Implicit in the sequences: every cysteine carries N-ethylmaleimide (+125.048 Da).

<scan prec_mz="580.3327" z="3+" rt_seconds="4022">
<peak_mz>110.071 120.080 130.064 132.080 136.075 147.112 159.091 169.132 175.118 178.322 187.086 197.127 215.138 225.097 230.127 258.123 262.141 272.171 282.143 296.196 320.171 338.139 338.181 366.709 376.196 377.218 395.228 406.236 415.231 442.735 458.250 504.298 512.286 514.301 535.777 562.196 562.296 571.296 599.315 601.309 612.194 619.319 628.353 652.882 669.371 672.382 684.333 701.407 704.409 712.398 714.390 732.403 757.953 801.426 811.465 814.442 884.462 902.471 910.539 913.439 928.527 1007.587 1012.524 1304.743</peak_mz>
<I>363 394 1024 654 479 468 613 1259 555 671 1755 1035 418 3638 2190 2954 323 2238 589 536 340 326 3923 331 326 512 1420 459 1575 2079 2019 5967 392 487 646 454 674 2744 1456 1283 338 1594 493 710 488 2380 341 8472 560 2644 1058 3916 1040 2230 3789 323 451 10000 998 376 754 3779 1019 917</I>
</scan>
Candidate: SHLPPSLPVVLSHLDK
Estimated confidence: 99%
Mods: none
Precursor error: -0.9 ppm
Explained intensity: 57%
Bonds covered: 12 of 15
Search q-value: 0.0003
Ion assignments: 147.112 = y1, 262.141 = y2, 512.286 = y4, 599.315 = y5, 712.398 = y6, 811.465 = y7, 406.236 = y7²⁺, 910.539 = y8, 1007.587 = y9, 504.298 = y9²⁺, 1304.743 = y12, 652.882 = y12²⁺, 701.407 = y13²⁺, 757.953 = y14²⁺, 225.097 = b2, 338.181 = b3, 619.319 = b6, 732.403 = b7, 366.709 = b7²⁺, 415.231 = b8²⁺, 928.527 = b9, 514.301 = b10²⁺, 320.171 = b3-H2O, 601.309 = b6-H2O, 714.390 = b7-H2O, 704.409 = a7, 169.132 = int. PV-CO, 197.127 = int. PV, 282.143 = int. PPS, 296.196 = int. PVV, 395.228 = int. LPPS, 110.071 = Imm-H
Further peaks fit a co-eluting peptide: AWTETLWPR, charge 2, m/z 580.30; its peaks: 175.118 = y1, 258.123 = b2, 272.171 = y2, 458.250 = y3, 672.382 = y5, 801.426 = y6, 902.471 = y7

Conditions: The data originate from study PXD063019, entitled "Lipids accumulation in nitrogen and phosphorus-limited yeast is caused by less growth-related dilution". The study covers Yarrowia lipolytica and Rhodotorula toruloides. Protease for the digest: trypsin. Peptides were fragmented with HCD.